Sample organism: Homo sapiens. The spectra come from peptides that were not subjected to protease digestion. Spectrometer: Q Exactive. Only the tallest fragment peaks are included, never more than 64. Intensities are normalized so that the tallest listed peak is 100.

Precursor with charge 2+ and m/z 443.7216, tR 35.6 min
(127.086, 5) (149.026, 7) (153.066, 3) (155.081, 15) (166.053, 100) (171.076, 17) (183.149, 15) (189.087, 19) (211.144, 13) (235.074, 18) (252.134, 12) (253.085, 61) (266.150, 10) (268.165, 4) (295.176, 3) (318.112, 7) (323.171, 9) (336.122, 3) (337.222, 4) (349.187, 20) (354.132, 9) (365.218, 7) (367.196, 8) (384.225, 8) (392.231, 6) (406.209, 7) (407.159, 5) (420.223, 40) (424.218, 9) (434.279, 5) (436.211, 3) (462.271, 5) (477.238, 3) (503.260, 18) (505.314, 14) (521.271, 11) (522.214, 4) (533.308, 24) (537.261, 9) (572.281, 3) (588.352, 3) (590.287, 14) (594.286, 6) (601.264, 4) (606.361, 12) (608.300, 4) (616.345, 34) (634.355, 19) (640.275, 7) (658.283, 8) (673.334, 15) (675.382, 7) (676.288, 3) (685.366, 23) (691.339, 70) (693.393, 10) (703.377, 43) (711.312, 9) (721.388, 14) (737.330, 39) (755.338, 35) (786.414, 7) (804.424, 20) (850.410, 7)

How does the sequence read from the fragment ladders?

The precursor has m/z 443.7216 and charge 2+, which gives a neutral mass of 885.429 Da.

Stepping through the y ions from the C-terminus, beginning from water plus a proton (19.018):
y1 166.053: +147.035 = M(+15.99)
y2 253.085: +87.032 = S
y3 354.132: +101.047 = T
Remaining mass between the last y ion and MH+: 532.30 = residues not identified by this step

The b ladder begins at 1.007 (a proton) and is read from the N-terminus:
b2 211.144: +210.137 = a gap (could be L/I + P, in either order)
b3 268.165: +57.021 = G
b4 365.218: +97.053 = P
b5 462.271: +97.053 = P
b6 533.308: +71.037 = A
b7 634.355: +101.047 = T
b8 721.388: +87.033 = S
What is left from the last b ion to MH+ less water: 147.04 = M(+15.99)

Reading, N- to C-terminus: (210.137 Da)GPPATSM[+15.9949] (unresolved stretches are given as masses).

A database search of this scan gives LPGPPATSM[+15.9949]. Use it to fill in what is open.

The gap of 210.137 is LP, calculated 210.137.
Calculated mass 885.427 Da; observed 885.429 Da.

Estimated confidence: 99%
Matched peaks:
| m/z | ion |
|---|---|
| 127.09 | int. PG-28 |
| 155.08 | int. PG |
| 166.05 | y1 |
| 183.15 | a2 |
| 189.09 | y2-64 |
| 211.14 | b2 |
| 235.07 | y2-18 |
| 252.13 | int. PGP |
| 253.09 | y2 |
| 266.15 | int. PPA |
| 268.17 | b3 |
| 323.17 | int. GPPA |
| 336.12 | y3-18 |
| 337.22 | a4 |
| 349.19 | int. PGPP |
| 354.13 | y3 |
| 365.22 | b4 |
| 367.20 | int. PPAT |
| 407.16 | y4-18 |
| 420.22 | int. PGPPA |
| 434.28 | a5 |
| 462.27 | b5 |
| 505.31 | a6 |
| 521.27 | int. PGPPAT |
| 533.31 | b6 |
| 601.26 | y6-18 |
| 606.36 | a7 |
| 616.35 | b7-18 |
| 634.36 | b7 |
| 658.28 | y7-18 |
| 693.39 | a8 |
| 703.38 | b8-18 |
| 721.39 | b8 |
| 755.34 | y8-18 |